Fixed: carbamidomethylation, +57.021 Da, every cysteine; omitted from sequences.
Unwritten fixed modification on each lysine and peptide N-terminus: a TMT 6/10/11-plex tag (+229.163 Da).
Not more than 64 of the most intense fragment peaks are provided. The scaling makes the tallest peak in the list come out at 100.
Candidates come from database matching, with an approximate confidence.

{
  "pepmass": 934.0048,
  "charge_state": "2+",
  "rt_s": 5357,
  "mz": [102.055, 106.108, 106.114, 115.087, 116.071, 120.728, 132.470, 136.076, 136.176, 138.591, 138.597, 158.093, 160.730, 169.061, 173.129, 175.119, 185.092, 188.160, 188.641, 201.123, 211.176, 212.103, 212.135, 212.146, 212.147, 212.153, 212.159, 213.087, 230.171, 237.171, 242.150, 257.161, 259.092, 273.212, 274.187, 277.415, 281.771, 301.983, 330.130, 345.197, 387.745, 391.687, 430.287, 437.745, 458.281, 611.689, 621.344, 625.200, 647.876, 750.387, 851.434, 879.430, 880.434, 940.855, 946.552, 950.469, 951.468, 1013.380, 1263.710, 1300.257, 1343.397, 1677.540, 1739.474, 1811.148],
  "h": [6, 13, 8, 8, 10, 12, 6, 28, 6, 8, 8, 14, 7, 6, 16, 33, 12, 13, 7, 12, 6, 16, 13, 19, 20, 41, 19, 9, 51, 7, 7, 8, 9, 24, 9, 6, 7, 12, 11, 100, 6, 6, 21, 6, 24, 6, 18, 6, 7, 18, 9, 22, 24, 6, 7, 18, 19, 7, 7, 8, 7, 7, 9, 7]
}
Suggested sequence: DIYEEAIQTVTTVR, probability 99%
Modified residues: only the fixed ones
Formula: C79[13C]4H136N19[15N]O28
Mass error: +0.7 ppm
Matched intensity: 48%
Bond coverage: 8 of 13
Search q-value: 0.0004
From protein: Pre-mRNA-splicing factor syf1 homolog (fand, A1Z9G2)
Ions assigned: 175.119 y1+; 274.187 y2+; 345.197 b1+; 458.281 b2+; 621.344 b3+; 750.387 b4+; 879.430 b5+; 950.469 b6+; 158.093 y1-NH3+; 257.161 y2-NH3+; 430.287 a2+; 851.434 a5+; 330.130 int. EEA; 102.055 immonium E; 136.076 immonium Y; 230.171 tag ion; 880.434 b5+ 13C; 951.468 b6+ 13C

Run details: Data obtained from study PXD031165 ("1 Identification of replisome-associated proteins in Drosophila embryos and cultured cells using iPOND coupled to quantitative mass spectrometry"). The biological material was derived from Drosophila melanogaster. Recorded for this sample: material: whole embryos; time: 3-5 h after egg laying (post-MZT); extract: iPOND streptavidin pull-down of EdU-labelled nascent chromatin; multiplexed conditions: EdU pulse and thymidine chase replicates. The peptides result from digestion with trypsin. Fragmentation technique: HCD.